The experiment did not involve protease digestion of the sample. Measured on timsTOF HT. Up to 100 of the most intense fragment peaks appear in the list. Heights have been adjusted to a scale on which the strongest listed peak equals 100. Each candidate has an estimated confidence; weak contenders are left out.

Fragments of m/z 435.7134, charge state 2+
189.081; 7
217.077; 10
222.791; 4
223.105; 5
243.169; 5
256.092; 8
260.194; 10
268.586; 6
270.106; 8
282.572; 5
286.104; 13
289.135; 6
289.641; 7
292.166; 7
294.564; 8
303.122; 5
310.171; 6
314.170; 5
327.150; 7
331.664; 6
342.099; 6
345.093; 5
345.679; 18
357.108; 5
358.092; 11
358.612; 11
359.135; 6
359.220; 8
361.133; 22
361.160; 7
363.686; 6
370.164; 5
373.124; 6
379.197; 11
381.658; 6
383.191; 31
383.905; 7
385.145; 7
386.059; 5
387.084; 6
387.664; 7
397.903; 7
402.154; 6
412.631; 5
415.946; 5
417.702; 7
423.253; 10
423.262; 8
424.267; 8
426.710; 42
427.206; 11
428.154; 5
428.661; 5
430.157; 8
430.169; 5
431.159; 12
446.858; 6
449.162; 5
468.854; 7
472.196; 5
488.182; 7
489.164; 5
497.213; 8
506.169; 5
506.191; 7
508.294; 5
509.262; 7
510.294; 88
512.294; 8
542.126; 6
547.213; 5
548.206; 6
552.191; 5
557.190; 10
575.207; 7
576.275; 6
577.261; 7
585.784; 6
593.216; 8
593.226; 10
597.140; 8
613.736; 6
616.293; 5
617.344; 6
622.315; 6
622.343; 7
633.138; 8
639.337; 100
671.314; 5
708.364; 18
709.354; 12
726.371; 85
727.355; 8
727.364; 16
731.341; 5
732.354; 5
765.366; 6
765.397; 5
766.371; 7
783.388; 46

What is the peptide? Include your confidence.
SGSESYKL
Assignment confidence: 99%

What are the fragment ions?
260.194 y2 | 423.262 y3 | 510.294 y4 | 639.337 y5 | 726.371 y6 | 363.686 y6++ | 783.388 y7 | 361.133 b4 | 370.164 b7++ | 243.169 y2-NH3 | 622.315 y5-NH3 | 708.364 y6-H2O | 709.354 y6-NH3 | 765.366 y7-H2O | 766.371 y7-NH3 | 383.191 y7-H2O++ | 430.157 b5-H2O | 593.216 b6-H2O | 361.160 b7-H2O++ | 426.710 p-H2O++ | 427.206 p-NH3++ | 292.166 int(YK) | 379.197 int(SYK)

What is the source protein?
Hepatocyte nuclear factor 4-alpha (Hnf4a, P49698), residues 441 to 448.